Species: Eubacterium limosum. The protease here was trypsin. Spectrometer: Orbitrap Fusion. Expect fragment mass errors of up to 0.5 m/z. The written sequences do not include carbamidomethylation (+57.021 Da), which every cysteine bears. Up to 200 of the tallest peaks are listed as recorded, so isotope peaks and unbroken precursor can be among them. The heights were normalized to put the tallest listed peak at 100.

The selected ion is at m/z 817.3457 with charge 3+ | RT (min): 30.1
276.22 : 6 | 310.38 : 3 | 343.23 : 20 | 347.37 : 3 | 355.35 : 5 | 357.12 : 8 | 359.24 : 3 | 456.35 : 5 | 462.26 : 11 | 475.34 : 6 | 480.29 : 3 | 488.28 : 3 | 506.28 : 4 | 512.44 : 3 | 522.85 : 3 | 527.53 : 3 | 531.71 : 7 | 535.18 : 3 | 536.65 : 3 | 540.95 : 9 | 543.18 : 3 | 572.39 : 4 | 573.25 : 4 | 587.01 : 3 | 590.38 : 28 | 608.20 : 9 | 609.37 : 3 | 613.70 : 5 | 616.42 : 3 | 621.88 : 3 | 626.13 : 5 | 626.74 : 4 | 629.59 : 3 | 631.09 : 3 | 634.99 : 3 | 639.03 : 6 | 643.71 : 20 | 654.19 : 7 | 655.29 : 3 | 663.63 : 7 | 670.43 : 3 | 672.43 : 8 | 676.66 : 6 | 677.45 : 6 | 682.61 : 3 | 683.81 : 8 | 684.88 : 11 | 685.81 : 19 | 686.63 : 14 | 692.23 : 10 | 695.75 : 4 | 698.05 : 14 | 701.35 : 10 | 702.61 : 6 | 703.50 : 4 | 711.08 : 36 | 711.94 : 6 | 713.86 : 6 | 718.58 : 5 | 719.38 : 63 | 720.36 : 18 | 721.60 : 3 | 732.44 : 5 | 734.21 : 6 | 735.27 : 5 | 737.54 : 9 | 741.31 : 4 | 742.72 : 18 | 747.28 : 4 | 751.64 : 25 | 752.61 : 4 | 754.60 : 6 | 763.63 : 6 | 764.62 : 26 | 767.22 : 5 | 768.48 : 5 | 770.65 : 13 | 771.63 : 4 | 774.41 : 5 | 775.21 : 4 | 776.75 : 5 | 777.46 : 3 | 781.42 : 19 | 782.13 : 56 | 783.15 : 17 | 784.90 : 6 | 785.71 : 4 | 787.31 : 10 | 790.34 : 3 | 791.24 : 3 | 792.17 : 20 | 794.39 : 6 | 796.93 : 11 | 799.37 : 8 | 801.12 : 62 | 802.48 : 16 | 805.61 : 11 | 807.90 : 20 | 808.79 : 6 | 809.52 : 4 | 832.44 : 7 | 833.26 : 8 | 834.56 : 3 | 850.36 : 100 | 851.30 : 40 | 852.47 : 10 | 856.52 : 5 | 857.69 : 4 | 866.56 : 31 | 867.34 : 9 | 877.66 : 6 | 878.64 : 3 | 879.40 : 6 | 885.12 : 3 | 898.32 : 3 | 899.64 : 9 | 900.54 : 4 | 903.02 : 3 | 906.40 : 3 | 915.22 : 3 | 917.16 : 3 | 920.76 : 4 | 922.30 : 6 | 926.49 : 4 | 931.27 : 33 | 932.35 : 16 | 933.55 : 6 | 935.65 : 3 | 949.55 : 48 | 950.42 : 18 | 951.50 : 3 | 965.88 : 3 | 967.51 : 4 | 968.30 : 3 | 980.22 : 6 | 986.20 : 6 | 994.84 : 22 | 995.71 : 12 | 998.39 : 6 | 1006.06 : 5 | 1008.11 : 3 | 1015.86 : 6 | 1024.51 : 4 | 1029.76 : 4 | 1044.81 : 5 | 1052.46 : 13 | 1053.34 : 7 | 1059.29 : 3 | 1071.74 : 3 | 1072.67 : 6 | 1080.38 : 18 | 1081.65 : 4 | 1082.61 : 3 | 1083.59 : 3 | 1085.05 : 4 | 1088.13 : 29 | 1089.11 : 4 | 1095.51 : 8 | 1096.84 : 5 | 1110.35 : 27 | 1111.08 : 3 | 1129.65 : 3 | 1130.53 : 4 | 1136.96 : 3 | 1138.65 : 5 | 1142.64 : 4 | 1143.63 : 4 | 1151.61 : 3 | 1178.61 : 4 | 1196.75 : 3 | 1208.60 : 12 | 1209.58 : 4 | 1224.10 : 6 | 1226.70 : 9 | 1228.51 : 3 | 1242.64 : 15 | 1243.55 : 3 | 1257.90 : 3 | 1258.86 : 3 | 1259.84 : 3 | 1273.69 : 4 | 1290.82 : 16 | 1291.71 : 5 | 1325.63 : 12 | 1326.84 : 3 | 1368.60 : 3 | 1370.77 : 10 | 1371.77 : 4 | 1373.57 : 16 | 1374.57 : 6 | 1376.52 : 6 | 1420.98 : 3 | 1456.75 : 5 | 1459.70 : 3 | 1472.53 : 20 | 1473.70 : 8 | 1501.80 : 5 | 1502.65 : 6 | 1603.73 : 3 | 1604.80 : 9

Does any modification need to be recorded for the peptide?
No modifications to list.

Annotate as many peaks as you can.
- 276.22: b2
- 462.26: y4
- 540.95: y9++
- 590.38: y5
- 616.42: b5
- 684.88: y12++
- 685.81: b12++
- 701.35: y6-H2O
- 719.38: y6
- 720.36: y6 13C
- 751.64: b13++
- 801.12: b14++
- 807.90: y14-H2O++
- 850.36: y7
- 851.30: y7 13C
- 866.56: b15++
- 931.27: b16++
- 949.55: y8
- 950.42: y8 13C
- 994.84: b17++
- 1052.46: b18++
- 1080.38: y9
- 1088.13: y19++
- 1110.35: b19++
- 1151.61: y10
- 1208.60: y11
- 1209.58: y11 13C
- 1242.64: b10
- 1243.55: b10 13C
- 1368.60: y12
- 1370.77: b12
- 1371.77: b12 13C
- 1501.80: b13

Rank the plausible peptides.
#1 FKPWGSDTYCGAMVMEQDDGR (99%)

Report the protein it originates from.
AAA family ATPase (PTZ04_11280, A0ABT5UPH9), residues 67 to 87; it is shared, with other genes numbering 1.

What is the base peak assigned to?
The signal at m/z 850.36 corresponds to y7, namely the last 7 residues (MEQDDGR), charge 1+.

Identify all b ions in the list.
b2, b5, b10, b12, b13, b14, b15, b16, b17, b18 and b19.

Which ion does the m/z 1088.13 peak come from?
The ion at m/z 1088.13 is y19++, corresponding to the last 19 residues (PWGSDTYCGAMVMEQDDGR), charge 2+.